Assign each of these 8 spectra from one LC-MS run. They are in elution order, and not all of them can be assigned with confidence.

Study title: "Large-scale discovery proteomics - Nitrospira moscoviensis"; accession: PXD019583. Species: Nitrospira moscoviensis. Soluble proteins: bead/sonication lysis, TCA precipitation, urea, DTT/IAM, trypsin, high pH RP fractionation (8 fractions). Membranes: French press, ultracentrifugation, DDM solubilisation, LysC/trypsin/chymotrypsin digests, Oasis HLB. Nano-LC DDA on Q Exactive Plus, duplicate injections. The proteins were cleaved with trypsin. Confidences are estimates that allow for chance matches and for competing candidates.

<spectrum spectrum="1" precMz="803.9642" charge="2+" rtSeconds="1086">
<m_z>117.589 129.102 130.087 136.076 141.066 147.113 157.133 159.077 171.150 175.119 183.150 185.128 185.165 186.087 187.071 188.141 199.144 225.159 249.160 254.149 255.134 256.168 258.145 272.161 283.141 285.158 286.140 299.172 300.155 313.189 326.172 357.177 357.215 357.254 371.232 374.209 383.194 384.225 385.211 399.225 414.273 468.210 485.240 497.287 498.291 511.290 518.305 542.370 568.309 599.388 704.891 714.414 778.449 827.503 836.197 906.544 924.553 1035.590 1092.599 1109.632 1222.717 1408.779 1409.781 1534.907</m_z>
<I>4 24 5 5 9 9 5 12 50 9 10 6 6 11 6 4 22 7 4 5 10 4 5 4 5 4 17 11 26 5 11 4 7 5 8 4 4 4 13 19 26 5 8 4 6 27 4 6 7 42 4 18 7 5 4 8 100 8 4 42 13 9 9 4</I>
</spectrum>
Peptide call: VVN(deam)AIGQPIDGKGPIK
Probability correct: 0.65
Not ruled out: none in contention
Assignments: {"129.102": "y1-H2O", "130.087": "y1-NH3", "147.113": "y1", "157.133": "internal AI-CO", "159.077": "internal N(deam)A-CO", "171.150": "a2", "185.128": "internal AI", "186.087": "internal GQ", "187.071": "internal N(deam)A", "199.144": "b2", "283.141": "internal GQP", "286.140": "internal VN(deam)A", "299.172": "internal IGQ", "300.155": "internal N(deam)AI", "326.172": "internal PID", "357.177": "internal N(deam)AIG", "357.215": "a4", "357.254": "y3", "383.194": "internal PIDG", "385.211": "b4", "399.225": "internal VN(deam)AI", "414.273": "y4", "498.291": "b5", "511.290": "internal PIDGK", "542.370": "y5", "568.309": "internal PIDGKG", "599.388": "y6", "704.891": "y14²⁺", "714.414": "y7", "827.503": "y8", "906.544": "y9-H2O", "924.553": "y9", "1035.590": "y10-NH3", "1092.599": "y11-NH3", "1109.632": "y11", "1222.717": "y12", "1408.779": "y14", "1409.781": "y14 13C"}

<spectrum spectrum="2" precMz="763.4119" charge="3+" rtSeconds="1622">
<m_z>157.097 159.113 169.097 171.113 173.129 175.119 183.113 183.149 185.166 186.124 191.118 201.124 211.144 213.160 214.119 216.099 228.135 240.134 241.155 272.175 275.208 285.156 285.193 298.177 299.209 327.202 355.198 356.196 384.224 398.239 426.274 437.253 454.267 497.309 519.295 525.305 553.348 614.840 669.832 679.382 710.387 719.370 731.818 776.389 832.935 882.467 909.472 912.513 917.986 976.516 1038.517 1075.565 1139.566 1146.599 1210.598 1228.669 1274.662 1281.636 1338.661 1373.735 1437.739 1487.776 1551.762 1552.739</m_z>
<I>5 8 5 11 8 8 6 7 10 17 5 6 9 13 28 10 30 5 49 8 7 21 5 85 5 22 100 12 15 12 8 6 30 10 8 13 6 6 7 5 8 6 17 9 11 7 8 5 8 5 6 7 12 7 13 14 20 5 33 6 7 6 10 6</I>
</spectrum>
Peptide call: (fo)-IVGGVAVINVGAATETEM(ox)KEKK
Probability correct: 0.90
Not ruled out: none in contention
Chemical formula: C98H170N26O34S; Precursor error: +2.0 ppm; Share of listed intensity explained: 77%; Backbone bonds with an ion: 16 of 21
Assignments: {"157.097": "internal VG", "171.113": "internal VA", "186.124": "internal NV-CO", "213.160": "a2", "214.119": "internal NV", "228.135": "internal IN", "241.155": "b2", "275.208": "y2", "285.156": "internal GGVA", "298.177": "b3", "327.202": "a4", "355.198": "b4", "384.224": "internal INVG", "398.239": "internal AVIN", "426.274": "a5", "454.267": "b5", "497.309": "a6", "525.305": "b6", "669.832": "y12²⁺", "679.382": "y5", "719.370": "y13²⁺", "776.389": "y14²⁺", "832.935": "y15²⁺", "882.467": "y16²⁺", "909.472": "y7", "917.986": "y17²⁺", "1038.517": "y8", "1075.565": "y9-CH4SO", "1139.566": "y9", "1146.599": "y10-CH4SO", "1210.598": "y10", "1274.662": "y12-CH4SO", "1281.636": "y11", "1338.661": "y12", "1373.735": "y13-CH4SO", "1437.739": "y13", "1487.776": "y14-CH4SO", "1551.762": "y14"}

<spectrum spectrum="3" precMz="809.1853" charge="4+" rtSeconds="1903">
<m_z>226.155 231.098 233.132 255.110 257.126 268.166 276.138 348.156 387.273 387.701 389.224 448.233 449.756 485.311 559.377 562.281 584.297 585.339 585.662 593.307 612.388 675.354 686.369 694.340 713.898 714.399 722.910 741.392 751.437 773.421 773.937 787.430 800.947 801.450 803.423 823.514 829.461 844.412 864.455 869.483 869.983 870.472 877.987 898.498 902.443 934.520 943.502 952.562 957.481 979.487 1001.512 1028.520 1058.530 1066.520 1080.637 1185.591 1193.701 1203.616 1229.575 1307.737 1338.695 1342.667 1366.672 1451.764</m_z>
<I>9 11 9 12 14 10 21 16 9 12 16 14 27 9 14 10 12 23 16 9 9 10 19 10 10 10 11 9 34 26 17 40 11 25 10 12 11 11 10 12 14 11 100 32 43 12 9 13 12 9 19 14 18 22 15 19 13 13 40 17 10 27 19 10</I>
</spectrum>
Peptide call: VRLTN(deam)GMEVTTYIPGVGHNLQEHSIVLVR
Probability correct: 0.95
Not ruled out: none in contention
Chemical formula: C142H233N41O43S; Precursor error: +2.9 ppm; Share of listed intensity explained: 42%; Backbone bonds with an ion: 15 of 28
Assignments: {"268.166": "internal IPG", "387.273": "y3", "448.233": "internal PGVGH", "585.339": "b5", "585.662": "y16³⁺", "593.307": "b11-H2O²⁺", "713.898": "y12-H2O²⁺", "714.399": "y12-NH3²⁺", "722.910": "y12²⁺", "800.947": "y14²⁺", "823.514": "y7", "829.461": "y15²⁺", "869.483": "y16-NH3²⁺", "869.983": "y16-NH3²⁺ 13C", "877.987": "y16²⁺", "902.443": "b8", "934.520": "y17²⁺", "952.562": "y8", "1001.512": "b9", "1080.637": "y9", "1185.591": "b11-H2O", "1193.701": "y10", "1203.616": "b11", "1307.737": "y11", "1366.672": "b12"}

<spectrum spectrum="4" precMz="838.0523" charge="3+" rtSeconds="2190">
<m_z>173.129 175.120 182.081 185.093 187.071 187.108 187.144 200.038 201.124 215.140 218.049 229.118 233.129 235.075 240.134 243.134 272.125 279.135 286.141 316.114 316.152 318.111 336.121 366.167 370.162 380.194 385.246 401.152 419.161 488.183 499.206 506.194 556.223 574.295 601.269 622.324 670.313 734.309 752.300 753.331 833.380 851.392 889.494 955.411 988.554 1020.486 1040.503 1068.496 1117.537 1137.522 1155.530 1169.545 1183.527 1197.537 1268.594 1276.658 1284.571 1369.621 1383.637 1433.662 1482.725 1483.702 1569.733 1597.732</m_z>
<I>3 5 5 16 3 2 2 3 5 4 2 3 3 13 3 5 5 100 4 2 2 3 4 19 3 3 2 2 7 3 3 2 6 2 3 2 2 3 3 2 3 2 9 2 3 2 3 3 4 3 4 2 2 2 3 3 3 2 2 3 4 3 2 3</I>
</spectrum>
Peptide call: SM(ox)TTSLDVVEGMQFDRGYISPY
Probability correct: 0.90
Not ruled out: none in contention
Chemical formula: C109H166N26O38S2; Precursor error: +2.1 ppm; Share of listed intensity explained: 62%; Backbone bonds with an ion: 8 of 21
Assignments: {"173.129": "internal SL-CO", "182.081": "y1", "185.093": "internal SP", "187.071": "internal EG", "201.124": "internal SL", "229.118": "internal LD", "235.075": "b2", "272.125": "b3-CH4SO", "279.135": "y2", "286.141": "internal VEG", "316.152": "internal SLD", "318.111": "b3-H2O", "336.121": "b3", "366.167": "y3", "419.161": "b4-H2O", "506.194": "b5-H2O", "734.309": "b7-H2O", "833.380": "b8-H2O", "851.392": "b8", "1117.537": "y9", "1433.662": "y12"}

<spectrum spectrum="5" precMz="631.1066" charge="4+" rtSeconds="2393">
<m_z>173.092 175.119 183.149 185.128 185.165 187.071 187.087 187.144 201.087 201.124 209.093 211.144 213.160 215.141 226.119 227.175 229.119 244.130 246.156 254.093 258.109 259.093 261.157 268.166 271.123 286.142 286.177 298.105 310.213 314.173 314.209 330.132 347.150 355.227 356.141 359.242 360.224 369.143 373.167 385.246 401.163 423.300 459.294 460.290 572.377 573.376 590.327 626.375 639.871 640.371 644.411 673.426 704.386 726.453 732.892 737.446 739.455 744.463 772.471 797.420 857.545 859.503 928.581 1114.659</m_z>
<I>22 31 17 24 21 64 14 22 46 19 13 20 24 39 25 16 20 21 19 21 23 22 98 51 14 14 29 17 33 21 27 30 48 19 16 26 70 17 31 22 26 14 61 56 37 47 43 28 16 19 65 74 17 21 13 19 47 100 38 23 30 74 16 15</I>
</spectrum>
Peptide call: M(ox)GKPLVIIAEE(-h2o)VEGEALATLVVNK
Probability correct: 0.35
Not ruled out: M(ox)GKPLVIIAE(-h2o)EVEGEALATLVVNK 0.35
Assignments under the best match: {"244.130": "y2-NH3", "258.109": "internal GEA", "261.157": "y2", "268.166": "internal LAT-H2O", "286.142": "internal VEG", "286.177": "internal LAT", "310.213": "internal PLV", "314.173": "internal IAE", "314.209": "internal TLV", "360.224": "y3", "385.246": "internal ATLV", "423.300": "internal PLVI", "459.294": "y4", "572.377": "y5", "590.327": "b11²⁺", "639.871": "b12²⁺", "640.371": "b12²⁺ 13C", "673.426": "y6", "704.386": "b13²⁺", "726.453": "y7-H2O", "732.892": "b14²⁺", "737.446": "b7-H2O", "744.463": "y7", "797.420": "b15²⁺", "857.545": "y8", "928.581": "y9", "1114.659": "y11"}

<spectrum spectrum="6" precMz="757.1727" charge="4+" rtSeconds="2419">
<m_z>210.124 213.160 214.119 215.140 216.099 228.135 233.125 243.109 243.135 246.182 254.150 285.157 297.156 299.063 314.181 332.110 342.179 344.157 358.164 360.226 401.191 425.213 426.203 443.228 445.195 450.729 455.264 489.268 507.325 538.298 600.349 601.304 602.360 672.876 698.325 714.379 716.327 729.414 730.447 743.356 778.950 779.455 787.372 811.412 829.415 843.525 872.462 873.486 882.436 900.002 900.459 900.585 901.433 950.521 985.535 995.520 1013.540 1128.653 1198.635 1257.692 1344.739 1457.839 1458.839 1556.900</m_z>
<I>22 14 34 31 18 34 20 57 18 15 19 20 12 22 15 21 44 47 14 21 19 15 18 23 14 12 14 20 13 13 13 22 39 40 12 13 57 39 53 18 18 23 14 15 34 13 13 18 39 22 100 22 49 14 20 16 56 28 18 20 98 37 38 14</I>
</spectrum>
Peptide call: (fo)-KAMLEDIAILTGGQVISEDLGIKLENVK
Probability correct: 0.90
Not ruled out: none in contention
Chemical formula: C133H229N33O44S; Precursor error: +6.6 ppm; Share of listed intensity explained: 79%; Backbone bonds with an ion: 20 of 27
Assignments: {"210.124": "b2-H2O", "213.160": "internal VI", "214.119": "internal NV", "215.140": "internal LT", "216.099": "internal TGG", "228.135": "b2", "243.109": "internal GGQ", "243.135": "internal LE", "246.182": "y2", "285.157": "internal GQV", "332.110": "internal SED", "342.179": "internal GGQV", "344.157": "internal TGGQ", "358.164": "internal LED", "360.226": "y3", "445.195": "internal ISED", "450.729": "b8²⁺", "489.268": "y4", "507.325": "y9²⁺", "601.304": "b5", "602.360": "y5", "672.876": "y12²⁺", "698.325": "b6-H2O", "716.327": "b6", "729.414": "y13²⁺", "730.447": "y6", "778.950": "y14²⁺", "779.455": "y14²⁺ 13C", "811.412": "b7-H2O", "829.415": "b7", "843.525": "y7", "872.462": "a8", "882.436": "b8-H2O", "900.002": "y17²⁺", "900.459": "b8", "950.521": "y18²⁺", "985.535": "a9", "995.520": "b9-H2O", "1013.540": "b9", "1128.653": "y10", "1257.692": "y11", "1344.739": "y12", "1457.839": "y13", "1458.839": "y13 13C", "1556.900": "y14"}

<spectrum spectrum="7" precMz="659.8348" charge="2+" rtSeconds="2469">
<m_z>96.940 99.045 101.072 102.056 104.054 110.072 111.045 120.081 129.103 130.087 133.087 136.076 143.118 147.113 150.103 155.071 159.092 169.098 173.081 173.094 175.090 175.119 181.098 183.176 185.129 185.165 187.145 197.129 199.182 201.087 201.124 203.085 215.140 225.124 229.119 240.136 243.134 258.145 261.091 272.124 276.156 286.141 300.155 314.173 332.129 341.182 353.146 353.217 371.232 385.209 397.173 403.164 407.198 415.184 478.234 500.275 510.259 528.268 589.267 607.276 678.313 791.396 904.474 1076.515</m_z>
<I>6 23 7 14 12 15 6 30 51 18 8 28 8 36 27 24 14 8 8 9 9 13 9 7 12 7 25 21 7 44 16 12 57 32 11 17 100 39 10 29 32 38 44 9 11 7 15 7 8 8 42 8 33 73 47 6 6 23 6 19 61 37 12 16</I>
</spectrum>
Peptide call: (fo)-TIGDLIAEAMEK
Probability correct: 0.85
Not ruled out: none in contention
Chemical formula: C56H95N13O21S; Precursor error: +4.9 ppm; Share of listed intensity explained: 73%; Backbone bonds with an ion: 10 of 11
Assignments: {"102.056": "a1", "104.054": "immonium M", "129.103": "y1-H2O", "130.087": "y1-NH3", "147.113": "y1", "173.094": "internal AE-CO", "175.090": "internal AM-CO", "185.129": "internal IA", "201.087": "internal AE", "201.124": "internal DL-CO", "203.085": "internal AM", "215.140": "a2", "225.124": "b2-H2O", "229.119": "internal DL", "243.134": "b2", "258.145": "y2-H2O", "261.091": "internal ME", "272.124": "internal AEA", "276.156": "y2", "286.141": "internal IGD", "300.155": "b3", "314.173": "internal IAE", "332.129": "internal EAM", "385.209": "internal IAEA", "397.173": "b4-H2O", "403.164": "internal AEAM", "407.198": "y3", "415.184": "b4", "478.234": "y4", "500.275": "a5", "510.259": "y9²⁺", "528.268": "b5", "589.267": "y5-H2O", "607.276": "y5", "678.313": "y6", "791.396": "y7", "904.474": "y8"}

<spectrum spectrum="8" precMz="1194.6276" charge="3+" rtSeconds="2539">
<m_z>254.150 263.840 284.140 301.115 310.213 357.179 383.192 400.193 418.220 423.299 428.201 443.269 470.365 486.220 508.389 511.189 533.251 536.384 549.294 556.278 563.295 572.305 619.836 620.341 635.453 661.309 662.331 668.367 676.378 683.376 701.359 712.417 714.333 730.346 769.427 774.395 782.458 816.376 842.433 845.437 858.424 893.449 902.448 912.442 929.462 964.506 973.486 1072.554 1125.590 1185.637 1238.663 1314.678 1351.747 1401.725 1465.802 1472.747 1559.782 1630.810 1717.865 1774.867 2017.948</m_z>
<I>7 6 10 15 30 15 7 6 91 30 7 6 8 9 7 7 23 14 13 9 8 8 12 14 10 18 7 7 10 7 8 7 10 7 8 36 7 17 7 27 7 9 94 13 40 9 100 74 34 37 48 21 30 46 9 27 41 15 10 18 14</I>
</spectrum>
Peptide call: SKDQLEDLPVIILVNEGSASASEIVAGALQDWGR at M+1
Probability correct: 0.98
Not ruled out: none in contention
Chemical formula: C156H254N42O54; Share of listed intensity explained: 85%; Backbone bonds with an ion: 24 of 33
Assignments: {"301.115": "internal NEG", "310.213": "internal LPV", "357.179": "internal DQL", "418.220": "y3", "423.299": "internal LPVI", "486.220": "internal DQLE", "533.251": "y4", "536.384": "internal PVIIL", "563.295": "b10²⁺", "572.305": "b5", "619.836": "b11²⁺", "620.341": "b11²⁺ 13C", "635.453": "internal PVIILV", "661.309": "y5", "676.378": "b12²⁺", "701.359": "b6", "774.395": "y6", "782.458": "b14²⁺", "816.376": "b7", "845.437": "y7", "902.448": "y8", "912.442": "b8-NH3", "929.462": "b8", "973.486": "y9", "1072.554": "y10", "1125.590": "b10", "1185.637": "y11", "1238.663": "b11", "1314.678": "y12", "1351.747": "b12", "1401.725": "y13", "1472.747": "y14", "1559.782": "y15", "1630.810": "y16", "1717.865": "y17", "1774.867": "y18", "2017.948": "y20"}